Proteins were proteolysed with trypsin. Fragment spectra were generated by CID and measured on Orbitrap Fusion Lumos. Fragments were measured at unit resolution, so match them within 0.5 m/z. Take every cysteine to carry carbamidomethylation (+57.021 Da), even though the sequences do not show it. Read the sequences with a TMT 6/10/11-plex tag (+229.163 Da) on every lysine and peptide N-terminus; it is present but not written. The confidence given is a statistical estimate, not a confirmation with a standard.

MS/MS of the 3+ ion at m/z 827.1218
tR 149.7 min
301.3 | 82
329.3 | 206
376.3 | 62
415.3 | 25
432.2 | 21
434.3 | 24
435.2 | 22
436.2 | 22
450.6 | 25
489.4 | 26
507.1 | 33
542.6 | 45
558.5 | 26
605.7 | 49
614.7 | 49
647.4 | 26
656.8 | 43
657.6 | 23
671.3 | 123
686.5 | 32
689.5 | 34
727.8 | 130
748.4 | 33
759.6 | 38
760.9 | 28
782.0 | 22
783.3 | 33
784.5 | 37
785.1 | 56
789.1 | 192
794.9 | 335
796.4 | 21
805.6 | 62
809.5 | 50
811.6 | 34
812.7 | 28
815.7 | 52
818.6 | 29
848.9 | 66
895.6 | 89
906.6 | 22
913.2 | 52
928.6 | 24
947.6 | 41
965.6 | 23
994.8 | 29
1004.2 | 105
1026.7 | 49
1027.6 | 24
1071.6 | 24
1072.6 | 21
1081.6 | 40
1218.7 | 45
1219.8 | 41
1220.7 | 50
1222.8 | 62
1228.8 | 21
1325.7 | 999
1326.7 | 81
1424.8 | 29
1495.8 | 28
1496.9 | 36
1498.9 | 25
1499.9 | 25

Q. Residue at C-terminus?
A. Lysine, written K.

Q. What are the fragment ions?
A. {"376.3": "y1", "489.4": "y2", "1026.7": "y6", "614.7": "b10 2+", "671.3": "b11 2+", "727.8": "b12 2+", "558.5": "y3-H3PO4", "686.5": "y4-H3PO4", "895.6": "y5-NH3", "928.6": "y6-H3PO4", "994.8": "b7-H2O", "794.9": "parent-H3PO4 3+", "1027.6": "y6 M+1"}

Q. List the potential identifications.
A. LQYHAGLASGLLNQQS(ph)LK [confident, 98%]

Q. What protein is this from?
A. Mediator of RNA polymerase II transcription subunit 27 (MED27, Q6P2C8), residues 117 to 134.

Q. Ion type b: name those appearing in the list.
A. b10, b11 and b12.

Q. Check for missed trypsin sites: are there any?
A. No site was missed.